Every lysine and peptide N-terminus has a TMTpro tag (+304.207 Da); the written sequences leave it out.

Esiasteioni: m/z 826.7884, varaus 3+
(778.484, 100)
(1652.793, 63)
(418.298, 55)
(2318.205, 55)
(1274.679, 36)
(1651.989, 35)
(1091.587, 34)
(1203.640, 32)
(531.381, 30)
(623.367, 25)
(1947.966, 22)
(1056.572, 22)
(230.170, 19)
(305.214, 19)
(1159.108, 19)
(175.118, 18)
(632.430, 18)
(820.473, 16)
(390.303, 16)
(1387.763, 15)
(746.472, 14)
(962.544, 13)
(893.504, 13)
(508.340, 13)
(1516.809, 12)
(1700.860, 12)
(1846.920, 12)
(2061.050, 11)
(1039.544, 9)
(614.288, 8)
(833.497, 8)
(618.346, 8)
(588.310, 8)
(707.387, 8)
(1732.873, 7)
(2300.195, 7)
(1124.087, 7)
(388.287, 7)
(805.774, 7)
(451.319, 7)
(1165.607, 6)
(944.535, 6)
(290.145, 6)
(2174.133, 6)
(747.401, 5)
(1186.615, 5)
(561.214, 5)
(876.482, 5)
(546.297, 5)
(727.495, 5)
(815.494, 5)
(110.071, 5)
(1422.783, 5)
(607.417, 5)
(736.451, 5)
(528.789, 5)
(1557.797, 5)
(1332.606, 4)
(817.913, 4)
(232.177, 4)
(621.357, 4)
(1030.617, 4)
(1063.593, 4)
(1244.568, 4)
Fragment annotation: 175.118 = y1; 305.214 = intact tag; 390.303 = a1; 418.298 = b1; 528.789 = y6++; 531.381 = b2; 607.417 = y2; 632.430 = b3; 746.472 = b4; 778.484 = y4; 815.494 = b5-H2O; 833.497 = b5; 876.482 = y5-NH3; 893.504 = y5; 944.535 = b6-H2O; 962.544 = b6; 1039.544 = y6-NH3; 1056.572 = y6; 1063.593 = a7; 1091.587 = b7; 1186.615 = y7-NH3; 1203.640 = y7; 1274.679 = y8; 1387.763 = y9; 1422.783 = b10; 1516.809 = y10; 1700.860 = b12; 1732.873 = y12; 1846.920 = y13; 1947.966 = y14; 2061.050 = y15
Best hit: LITNSEEIAFYN(+0.98)GNKR (confidence 0.99)
Modifications: deamidation on N12 | Formula: C98[13C]14H178N24[15N]4O34 | Calculated monoisotopic mass: 2477.3411 Da | Precursor mass error: +0.9 ppm | Share of listed intensity explained: 59% | Bonds covered: 14 of 15 | Source protein: ATP-binding cassette sub-family D member 3 (Abcd3, P55096) | Residues: 272-287 | Protein's organism: Mus musculus

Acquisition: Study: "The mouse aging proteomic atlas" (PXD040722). The sample was sourced from Mus musculus. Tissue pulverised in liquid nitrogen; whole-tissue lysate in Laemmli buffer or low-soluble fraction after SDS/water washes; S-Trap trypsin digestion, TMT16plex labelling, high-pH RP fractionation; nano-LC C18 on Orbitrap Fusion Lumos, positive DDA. Conditions of this sample: strain: C57BL/6J; genotype: wild type; mixed in run: ages 6, 15, 24 and 30 months. Proteolysis: trypsin. The experiment used Orbitrap Fusion Lumos as its mass spectrometer.